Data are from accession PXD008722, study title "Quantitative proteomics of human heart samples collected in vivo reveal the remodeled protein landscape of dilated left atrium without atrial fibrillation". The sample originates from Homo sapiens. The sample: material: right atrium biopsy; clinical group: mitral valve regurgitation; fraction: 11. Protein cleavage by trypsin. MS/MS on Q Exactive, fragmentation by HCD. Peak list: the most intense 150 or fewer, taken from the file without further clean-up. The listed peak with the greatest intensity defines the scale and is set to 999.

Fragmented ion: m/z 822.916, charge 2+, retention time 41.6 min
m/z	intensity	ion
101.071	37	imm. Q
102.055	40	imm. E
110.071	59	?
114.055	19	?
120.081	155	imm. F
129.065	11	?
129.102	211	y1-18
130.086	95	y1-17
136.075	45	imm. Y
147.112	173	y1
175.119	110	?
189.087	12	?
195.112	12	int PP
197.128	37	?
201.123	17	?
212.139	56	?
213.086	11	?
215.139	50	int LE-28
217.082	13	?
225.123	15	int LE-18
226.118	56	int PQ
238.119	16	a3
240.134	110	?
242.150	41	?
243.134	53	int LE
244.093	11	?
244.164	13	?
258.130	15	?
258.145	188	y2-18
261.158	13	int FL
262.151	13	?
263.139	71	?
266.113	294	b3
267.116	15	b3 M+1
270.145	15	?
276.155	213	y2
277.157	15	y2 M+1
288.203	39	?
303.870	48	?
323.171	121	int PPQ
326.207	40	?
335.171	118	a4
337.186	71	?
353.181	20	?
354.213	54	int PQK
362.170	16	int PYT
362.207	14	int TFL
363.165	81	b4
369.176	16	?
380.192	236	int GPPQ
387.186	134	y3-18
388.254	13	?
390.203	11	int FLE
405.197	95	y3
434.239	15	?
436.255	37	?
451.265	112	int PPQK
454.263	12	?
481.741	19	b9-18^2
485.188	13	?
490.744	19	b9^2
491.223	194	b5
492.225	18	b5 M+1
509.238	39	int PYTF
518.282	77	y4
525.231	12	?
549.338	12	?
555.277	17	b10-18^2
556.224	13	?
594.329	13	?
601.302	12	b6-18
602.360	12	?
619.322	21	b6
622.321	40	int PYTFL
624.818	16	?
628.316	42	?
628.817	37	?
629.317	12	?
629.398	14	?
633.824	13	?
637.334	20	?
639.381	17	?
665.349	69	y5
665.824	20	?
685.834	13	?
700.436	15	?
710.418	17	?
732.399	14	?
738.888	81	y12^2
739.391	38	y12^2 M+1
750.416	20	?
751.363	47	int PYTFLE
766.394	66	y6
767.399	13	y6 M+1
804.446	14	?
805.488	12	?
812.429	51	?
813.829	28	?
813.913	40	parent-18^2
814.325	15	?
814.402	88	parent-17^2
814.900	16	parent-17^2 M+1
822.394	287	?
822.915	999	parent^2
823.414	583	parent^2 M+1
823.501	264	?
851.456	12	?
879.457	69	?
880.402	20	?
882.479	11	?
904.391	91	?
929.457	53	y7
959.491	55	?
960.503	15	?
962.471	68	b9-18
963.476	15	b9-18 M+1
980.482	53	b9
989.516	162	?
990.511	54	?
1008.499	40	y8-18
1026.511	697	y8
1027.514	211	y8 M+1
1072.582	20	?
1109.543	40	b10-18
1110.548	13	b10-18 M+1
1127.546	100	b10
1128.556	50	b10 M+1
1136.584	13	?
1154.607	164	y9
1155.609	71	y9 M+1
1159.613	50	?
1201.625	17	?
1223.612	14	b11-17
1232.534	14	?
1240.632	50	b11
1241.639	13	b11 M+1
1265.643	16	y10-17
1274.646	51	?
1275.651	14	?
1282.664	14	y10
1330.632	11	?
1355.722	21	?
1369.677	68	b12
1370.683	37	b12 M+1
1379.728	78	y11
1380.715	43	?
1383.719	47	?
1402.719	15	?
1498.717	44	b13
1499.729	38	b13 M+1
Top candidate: [Gln->pyro-Glu]-QGPPQKPYTFLEEK
Estimated confidence: 0.99
Runners-up: none
Mods: cyclisation to pyroglutamate on the N-terminus
Formula: C77H113N17O23
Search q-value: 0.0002
Measured neutral mass: 1643.817 Da
Order not shown by the fragments: Q1-G2